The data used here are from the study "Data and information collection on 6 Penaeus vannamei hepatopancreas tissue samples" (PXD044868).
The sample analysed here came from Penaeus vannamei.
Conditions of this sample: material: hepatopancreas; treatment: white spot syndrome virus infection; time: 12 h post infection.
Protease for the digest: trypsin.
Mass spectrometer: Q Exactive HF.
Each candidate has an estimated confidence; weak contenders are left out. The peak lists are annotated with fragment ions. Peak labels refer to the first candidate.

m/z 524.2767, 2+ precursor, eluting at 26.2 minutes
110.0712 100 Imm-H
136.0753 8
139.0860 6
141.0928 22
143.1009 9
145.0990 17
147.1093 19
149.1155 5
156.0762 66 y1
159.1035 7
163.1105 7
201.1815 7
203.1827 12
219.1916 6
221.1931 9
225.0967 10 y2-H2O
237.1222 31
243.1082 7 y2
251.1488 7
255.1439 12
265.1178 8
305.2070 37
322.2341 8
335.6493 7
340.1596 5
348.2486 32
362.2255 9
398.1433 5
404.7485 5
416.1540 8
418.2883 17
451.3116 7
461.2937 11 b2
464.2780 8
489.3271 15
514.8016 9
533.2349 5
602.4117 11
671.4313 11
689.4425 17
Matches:
- [iTRAQ8plex]-GVWTGSH | 90%
Mods: an iTRAQ 8-plex tag on the N-terminus
Chemical formula: C40[13C]7H70N13[15N]O13
Monoisotopic mass: 1046.5452 Da
Precursor error: -6.1 ppm
Intensity explained: 32%
Backbone bonds with an ion: 3 of 6
Organism: Penaeus vannamei
Specificity: one end was not made by the enzyme
Stretches of unproven order: G1-V2, W3-G5